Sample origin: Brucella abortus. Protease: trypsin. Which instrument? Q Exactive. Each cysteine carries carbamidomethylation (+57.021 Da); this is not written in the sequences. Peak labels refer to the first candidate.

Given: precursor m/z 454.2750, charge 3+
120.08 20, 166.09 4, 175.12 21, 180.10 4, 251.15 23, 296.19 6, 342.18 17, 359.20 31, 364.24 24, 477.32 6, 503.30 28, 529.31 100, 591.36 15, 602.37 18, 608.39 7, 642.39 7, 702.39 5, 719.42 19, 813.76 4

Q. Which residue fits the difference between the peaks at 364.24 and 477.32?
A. The two peaks differ by 113.08; this matches leucine or isoleucine (L/I), residue mass 113.08.

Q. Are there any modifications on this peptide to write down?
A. The answer is no.

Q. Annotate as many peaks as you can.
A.
y1	175.12
y3	359.20
y3^2	180.10
y5	529.31
y6	642.39
b2	251.15
b3	364.24
b4	477.32
b5	591.36
b5^2	296.19
b6	719.42
y3-NH3	342.18
b6-NH3	702.39

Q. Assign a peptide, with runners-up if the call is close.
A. LHILNQIGLPSR
Match probability: 99%

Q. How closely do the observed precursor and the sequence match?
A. The m/z should be 454.2735 in theory, so the error is +3.3 ppm.

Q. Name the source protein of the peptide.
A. Saccharopine dehydrogenase family protein (BruAb1_0361, Q57F24), residues 389 to 400.